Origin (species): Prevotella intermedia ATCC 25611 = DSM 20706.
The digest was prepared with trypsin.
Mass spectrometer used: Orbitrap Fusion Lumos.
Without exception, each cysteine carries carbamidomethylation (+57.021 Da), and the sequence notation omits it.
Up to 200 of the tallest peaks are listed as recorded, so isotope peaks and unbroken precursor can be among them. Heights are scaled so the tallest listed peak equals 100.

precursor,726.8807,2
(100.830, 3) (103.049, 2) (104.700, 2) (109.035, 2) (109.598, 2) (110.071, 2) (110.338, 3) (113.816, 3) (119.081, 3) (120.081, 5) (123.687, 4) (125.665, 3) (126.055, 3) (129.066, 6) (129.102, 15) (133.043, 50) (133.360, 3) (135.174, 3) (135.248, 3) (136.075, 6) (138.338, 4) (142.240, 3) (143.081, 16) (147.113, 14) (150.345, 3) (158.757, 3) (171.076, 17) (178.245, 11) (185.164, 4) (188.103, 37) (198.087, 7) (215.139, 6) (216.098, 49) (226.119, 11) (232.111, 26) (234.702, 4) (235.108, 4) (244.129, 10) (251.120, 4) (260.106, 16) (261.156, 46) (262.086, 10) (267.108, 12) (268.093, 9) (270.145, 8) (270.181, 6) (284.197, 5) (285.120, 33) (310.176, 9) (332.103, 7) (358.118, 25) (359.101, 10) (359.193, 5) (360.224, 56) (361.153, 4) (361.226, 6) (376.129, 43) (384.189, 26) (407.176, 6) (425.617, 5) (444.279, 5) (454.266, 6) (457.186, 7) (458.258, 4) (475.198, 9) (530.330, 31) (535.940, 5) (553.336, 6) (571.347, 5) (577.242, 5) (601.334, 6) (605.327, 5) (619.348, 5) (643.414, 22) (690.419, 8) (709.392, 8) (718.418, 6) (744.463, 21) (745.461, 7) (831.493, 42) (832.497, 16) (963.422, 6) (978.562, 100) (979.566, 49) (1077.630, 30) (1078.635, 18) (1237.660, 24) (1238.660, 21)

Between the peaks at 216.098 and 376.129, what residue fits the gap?
Between the peaks lies a gap of 160.031, matching cysteine (C) with carbamidomethylation, for which the residue mass is 160.031.

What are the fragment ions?
y1 (147.113) | y2 (261.156) | y3 (360.224) | y5 (530.330) | y6 (643.414) | y7 (744.463) | y8 (831.493) | y9 (978.562) | y10 (1077.630) | y11 (1237.660) | b2 (216.098) | b3 (376.129) | b4 (475.198) | y1-18 (129.102) | y2-17 (244.129) | b2-18 (198.087) | b3-18 (358.118) | b3-17 (359.101) | b4-18 (457.186) | b9-17 (963.422) | a2 (188.103) | internal-TL (215.139) | internal-CV-28 (232.111) | internal-FS (235.108) | internal-CV (260.106) | internal-TC (262.086) | internal-GIV (270.181) | internal-LGI (284.197) | internal-STLG (359.193) | internal-TCV (361.153) | internal-CVF (407.176) | immonium F (120.081) | immonium C(cam) (133.043) | y3 13C (361.226) | y7 13C (745.461) | y8 13C (832.497) | y9 13C (979.566) | y10 13C (1078.635) | y11 13C (1238.660)

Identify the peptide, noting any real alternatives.
NTCVFSTLGIVNK [0.99]

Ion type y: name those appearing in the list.
y1, y2, y3, y5, y6, y7, y8, y9, y10 and y11.